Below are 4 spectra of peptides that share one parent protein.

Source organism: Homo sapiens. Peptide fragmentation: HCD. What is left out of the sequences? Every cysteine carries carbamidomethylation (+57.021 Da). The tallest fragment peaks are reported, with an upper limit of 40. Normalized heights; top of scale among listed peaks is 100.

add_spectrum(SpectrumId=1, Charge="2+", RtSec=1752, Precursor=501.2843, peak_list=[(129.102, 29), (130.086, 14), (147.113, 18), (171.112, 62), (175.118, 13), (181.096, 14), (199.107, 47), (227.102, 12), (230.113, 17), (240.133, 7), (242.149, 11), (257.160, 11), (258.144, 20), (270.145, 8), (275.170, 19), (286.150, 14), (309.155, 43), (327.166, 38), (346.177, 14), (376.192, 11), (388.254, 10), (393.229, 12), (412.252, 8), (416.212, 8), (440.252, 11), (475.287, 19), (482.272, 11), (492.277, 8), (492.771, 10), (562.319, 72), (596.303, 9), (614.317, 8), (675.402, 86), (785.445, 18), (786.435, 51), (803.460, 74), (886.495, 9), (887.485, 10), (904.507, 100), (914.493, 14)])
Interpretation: PTQISSLQK
Probability correct: 99%
Lower-ranked matches: n/a
Ion assignments: 129.102 [y1-18], 130.086 [y1-17], 147.113 [y1], 171.112 [a2], 181.096 [b2-18], 199.107 [b2], 230.113 [int. TQ], 242.149 [int. QI], 257.160 [y2-18], 258.144 [y2-17], 275.170 [y2], 309.155 [b3-18], 327.166 [b3], 388.254 [y3], 393.229 [y7-18^2+], 412.252 [a4], 416.212 [int. QISS], 440.252 [b4], 475.287 [y4], 492.277 [prec-18^2+], 492.771 [prec-17^2+], 562.319 [y5], 596.303 [b6-18], 614.317 [b6], 675.402 [y6], 785.445 [y7-18], 786.435 [y7-17], 803.460 [y7], 886.495 [y8-18], 887.485 [y8-17], 904.507 [y8]

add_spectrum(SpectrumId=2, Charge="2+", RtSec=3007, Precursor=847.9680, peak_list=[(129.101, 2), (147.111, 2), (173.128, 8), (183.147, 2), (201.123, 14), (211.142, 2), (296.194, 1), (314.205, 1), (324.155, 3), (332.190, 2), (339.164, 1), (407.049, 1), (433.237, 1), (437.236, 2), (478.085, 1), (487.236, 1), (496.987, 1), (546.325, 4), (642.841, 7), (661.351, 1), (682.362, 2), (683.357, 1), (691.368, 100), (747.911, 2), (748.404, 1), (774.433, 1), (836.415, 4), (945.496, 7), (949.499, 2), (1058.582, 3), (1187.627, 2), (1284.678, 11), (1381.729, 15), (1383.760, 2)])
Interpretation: TVLPPELGNLDLTGQK
Probability correct: 99%
Lower-ranked matches: n/a
Ion assignments: 129.101 [y1-18], 147.111 [y1], 173.128 [a2], 183.147 [int. LP-28], 201.123 [b2], 211.142 [int. LP], 296.194 [b3-18], 314.205 [b3], 324.155 [int. PPE], 332.190 [y3], 433.237 [y4], 437.236 [int. LPPE], 546.325 [y5], 642.841 [y12^2+], 661.351 [y6], 682.362 [y13-18^2+], 691.368 [y13^2+], 747.911 [y14^2+], 774.433 [y7], 945.496 [y9], 1058.582 [y10], 1187.627 [y11], 1284.678 [y12], 1381.729 [y13]

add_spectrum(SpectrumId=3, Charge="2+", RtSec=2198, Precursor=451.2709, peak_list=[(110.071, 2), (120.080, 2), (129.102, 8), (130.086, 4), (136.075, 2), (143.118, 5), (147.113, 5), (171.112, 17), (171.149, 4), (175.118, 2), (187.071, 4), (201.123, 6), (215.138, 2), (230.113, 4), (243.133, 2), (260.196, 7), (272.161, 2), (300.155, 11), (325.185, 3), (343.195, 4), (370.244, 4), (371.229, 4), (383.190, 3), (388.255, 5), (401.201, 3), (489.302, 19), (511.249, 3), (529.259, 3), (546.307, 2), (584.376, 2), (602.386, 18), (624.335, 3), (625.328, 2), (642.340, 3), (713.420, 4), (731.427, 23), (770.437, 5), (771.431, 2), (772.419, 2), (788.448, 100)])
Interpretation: IGELTQLK
Probability correct: 99%
Lower-ranked matches: n/a
Ion assignments: 129.102 [y1-18], 130.086 [y1-17], 143.118 [a2], 147.113 [y1], 171.112 [b2], 187.071 [int. GE], 215.138 [int. LT], 230.113 [int. TQ], 243.133 [int. EL], 260.196 [y2], 272.161 [a3], 300.155 [b3], 325.185 [int. LTQ-18], 343.195 [int. LTQ], 370.244 [y3-18], 371.229 [y3-17], 388.255 [y3], 401.201 [int. GELT], 489.302 [y4], 584.376 [y5-18], 602.386 [y5], 624.335 [b6-18], 642.340 [b6], 713.420 [y6-18], 731.427 [y6], 770.437 [y7-18], 788.448 [y7]

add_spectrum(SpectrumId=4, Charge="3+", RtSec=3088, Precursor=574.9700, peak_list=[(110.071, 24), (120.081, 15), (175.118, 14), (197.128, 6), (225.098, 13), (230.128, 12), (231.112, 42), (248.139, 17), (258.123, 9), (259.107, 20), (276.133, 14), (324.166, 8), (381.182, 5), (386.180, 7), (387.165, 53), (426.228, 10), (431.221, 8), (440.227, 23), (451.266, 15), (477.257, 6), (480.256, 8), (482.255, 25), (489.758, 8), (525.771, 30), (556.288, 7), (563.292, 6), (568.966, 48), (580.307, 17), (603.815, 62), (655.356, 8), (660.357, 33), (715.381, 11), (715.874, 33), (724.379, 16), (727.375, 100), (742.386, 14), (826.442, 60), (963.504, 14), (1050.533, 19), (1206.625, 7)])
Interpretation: QFQLGVSHVFEYIR
Probability correct: 99%
Lower-ranked matches: n/a
Ion assignments: 110.071 [imm H], 120.081 [imm F], 175.118 [y1], 225.098 [int. SH], 248.139 [a2], 258.123 [b2-18], 259.107 [b2-17], 276.133 [b2], 324.166 [int. VSH], 386.180 [b3-18], 387.165 [b3-17], 440.227 [b8-18^2+], 451.266 [y3], 482.255 [y7^2+], 489.758 [b9-18^2+], 525.771 [y8^2+], 556.288 [b5-18], 568.966 [prec-18^3+], 580.307 [y4], 603.815 [y10^2+], 655.356 [b6-18], 660.357 [y11^2+], 715.381 [y12-18^2+], 715.874 [y12-17^2+], 727.375 [y5], 742.386 [b7-18], 826.442 [y6], 963.504 [y7], 1050.533 [y8], 1206.625 [y10]

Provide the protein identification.
Ras suppressor protein 1 (RSU1, Q15404).

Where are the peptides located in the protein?
PTQISSLQK (79-87), IGELTQLK (176-183), TVLPPELGNLDLTGQK (193-208), QFQLGVSHVFEYIR (225-238).

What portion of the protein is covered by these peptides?
They account for 47 of the protein's 277 residues (17%).